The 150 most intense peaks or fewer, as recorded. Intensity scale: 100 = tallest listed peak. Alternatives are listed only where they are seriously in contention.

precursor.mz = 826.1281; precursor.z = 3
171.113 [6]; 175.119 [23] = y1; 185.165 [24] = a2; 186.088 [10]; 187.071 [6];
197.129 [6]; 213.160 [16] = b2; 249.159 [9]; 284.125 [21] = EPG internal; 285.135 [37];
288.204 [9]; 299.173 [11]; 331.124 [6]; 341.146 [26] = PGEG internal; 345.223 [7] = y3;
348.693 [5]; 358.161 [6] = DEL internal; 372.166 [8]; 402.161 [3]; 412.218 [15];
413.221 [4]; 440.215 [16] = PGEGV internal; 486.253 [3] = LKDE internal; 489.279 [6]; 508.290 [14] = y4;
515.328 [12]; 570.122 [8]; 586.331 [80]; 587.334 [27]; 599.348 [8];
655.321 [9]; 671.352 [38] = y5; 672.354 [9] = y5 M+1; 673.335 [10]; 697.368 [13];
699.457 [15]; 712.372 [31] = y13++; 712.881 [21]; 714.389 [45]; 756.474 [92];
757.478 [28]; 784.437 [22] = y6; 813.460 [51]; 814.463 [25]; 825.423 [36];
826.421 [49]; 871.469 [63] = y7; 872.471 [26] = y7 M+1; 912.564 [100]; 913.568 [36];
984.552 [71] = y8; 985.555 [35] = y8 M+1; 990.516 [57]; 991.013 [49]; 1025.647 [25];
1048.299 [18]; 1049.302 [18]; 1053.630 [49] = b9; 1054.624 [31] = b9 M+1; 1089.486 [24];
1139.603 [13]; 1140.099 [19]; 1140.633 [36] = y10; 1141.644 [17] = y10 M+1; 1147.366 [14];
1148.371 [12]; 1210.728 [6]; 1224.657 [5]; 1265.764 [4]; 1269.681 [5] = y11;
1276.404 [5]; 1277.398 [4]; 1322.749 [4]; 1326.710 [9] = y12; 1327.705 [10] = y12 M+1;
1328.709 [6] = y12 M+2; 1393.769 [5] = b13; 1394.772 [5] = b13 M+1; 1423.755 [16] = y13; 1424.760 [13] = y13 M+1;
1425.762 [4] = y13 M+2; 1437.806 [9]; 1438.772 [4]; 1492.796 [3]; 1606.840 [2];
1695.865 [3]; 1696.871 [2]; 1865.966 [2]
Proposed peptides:
* VLLKDELLEPGEGVLSIYYLGR [0.99]
Precursor error: -0.0 ppm; Matched intensity: 37%; Taxon: Mus musculus; Precursor neutral mass: 2475.362 Da; Residues the ladder does not order: V1-L2, L3-E9, L20-G21

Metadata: The sample comes from Mus musculus. Conditions of this sample: material: nuclear extract; extract: GFP-trap immunoprecipitate. Enzyme: trypsin. MS instrument: Q Exactive HF-X | fragmentation: HCD.